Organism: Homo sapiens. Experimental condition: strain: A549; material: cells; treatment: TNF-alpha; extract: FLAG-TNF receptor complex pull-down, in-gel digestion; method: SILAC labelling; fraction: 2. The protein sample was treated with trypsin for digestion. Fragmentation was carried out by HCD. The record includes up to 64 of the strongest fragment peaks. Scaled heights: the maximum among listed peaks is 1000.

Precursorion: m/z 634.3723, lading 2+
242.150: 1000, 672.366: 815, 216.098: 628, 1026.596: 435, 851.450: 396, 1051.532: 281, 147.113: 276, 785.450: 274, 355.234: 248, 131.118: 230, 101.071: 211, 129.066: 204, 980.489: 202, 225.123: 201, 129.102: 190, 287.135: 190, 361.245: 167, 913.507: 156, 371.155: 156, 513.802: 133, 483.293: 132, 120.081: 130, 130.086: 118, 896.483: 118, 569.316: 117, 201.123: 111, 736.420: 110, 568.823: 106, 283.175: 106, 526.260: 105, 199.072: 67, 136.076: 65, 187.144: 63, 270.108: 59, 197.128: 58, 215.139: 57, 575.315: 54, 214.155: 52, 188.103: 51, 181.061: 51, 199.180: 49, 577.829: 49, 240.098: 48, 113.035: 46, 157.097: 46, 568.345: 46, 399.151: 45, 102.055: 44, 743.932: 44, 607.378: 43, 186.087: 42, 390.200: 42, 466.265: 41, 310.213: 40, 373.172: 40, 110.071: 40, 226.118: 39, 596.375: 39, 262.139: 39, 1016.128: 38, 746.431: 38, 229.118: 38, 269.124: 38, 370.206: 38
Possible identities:
- IQLQLPGKQDK | 99%
Elemental formula: C56H98N16O17
Theoretical neutral mass: 1266.7296 Da
Precursor error: +0.4 ppm
Backbone bonds with an ion: 9 of 10
Protein: Rho guanine nucleotide exchange factor 10 (ARHGEF10, O15013)
Precursor neutral mass: 1266.730 Da
Order taken from the database: G7-K8
Marked peaks: 101.071 (imm. Q); 129.102 (y1-18); 130.086 (y1-17); 147.113 (y1); 214.155 (a2); 225.123 (b2-17); 242.150 (b2); 262.139 (y2); 283.175 (int(PGK)); 355.234 (b3); 370.206 (int(QLQ)); 373.172 (y3-17); 390.200 (y3); 466.265 (b4-17); 483.293 (b4); 513.802 (y9^2); 526.260 (int(PGKQD)); 568.823 (y10-18^2); 569.316 (y10-17^2); 575.315 (y5); 577.829 (y10^2); 596.375 (b5); 672.366 (y6); 785.450 (y7); 896.483 (y8-17); 913.507 (y8); 1026.596 (y9)